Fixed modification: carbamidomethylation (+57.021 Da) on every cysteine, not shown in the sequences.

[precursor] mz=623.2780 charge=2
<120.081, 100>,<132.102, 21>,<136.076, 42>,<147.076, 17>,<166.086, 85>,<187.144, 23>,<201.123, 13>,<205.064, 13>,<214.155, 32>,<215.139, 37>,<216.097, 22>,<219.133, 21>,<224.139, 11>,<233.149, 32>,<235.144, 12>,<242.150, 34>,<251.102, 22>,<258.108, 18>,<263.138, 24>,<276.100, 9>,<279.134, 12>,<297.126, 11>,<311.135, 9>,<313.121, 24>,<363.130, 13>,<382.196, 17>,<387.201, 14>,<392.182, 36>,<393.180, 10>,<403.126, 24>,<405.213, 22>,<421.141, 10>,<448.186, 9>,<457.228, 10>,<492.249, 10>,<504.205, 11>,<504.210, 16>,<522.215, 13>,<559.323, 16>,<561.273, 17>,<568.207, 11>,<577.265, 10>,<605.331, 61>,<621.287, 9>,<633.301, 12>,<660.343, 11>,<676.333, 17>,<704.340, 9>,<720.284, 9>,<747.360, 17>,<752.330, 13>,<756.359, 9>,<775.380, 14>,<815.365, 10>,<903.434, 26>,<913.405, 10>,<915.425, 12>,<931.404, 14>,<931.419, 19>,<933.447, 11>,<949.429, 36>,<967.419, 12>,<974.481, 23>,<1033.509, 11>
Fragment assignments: 166.09 = y1, 313.12 = y2, 215.14 = b2, 561.27 = b5, 660.34 = b6, 933.45 = b9, 393.18 = y4-CH4SO, 568.21 = y5-H2O, 621.29 = y6-CH4SO, 752.33 = y7-CH4SO, 967.42 = y9-CH4SO, 915.43 = b9-H2O, 187.14 = a2, 421.14 = internal-ESGM[Oxidation], 448.19 = internal-TSQM, 120.08 = F immonium
Candidate peptides: {"LTSQMVESGM[Oxidation]F": "fair", "LTSQM[Oxidation]VESGMF": "speculative"}
Source protein: Phosphoenolpyruvate carboxykinase [GTP] (pckG, A0A0V8RYG4); Protein positions: 49-59; Protein's organism: Schaalia odontolytica; Precursor neutral mass: 1244.541 Da

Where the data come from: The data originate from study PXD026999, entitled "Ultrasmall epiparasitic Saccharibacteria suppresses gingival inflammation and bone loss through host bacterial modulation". The sample was sourced from Schaalia odontolytica. The study asks how association with the ultrasmall epibiont Saccharibacteria (TM7) changes its host bacterium Schaalia odontolytica XH001 and its ability to induce periodontal inflammation. Cell wall proteomes of XH001 cultures with and without the TM7 epibiont (5 biological replicates each) were compared by nanoLC-MS/MS. The sample: material: cell wall; medium: brain heart infusion (BHI) broth; time: 24 h growth; extract: mutanolysin-released cell wall proteins. The digestion used trypsin. Source instrument: Orbitrap Fusion.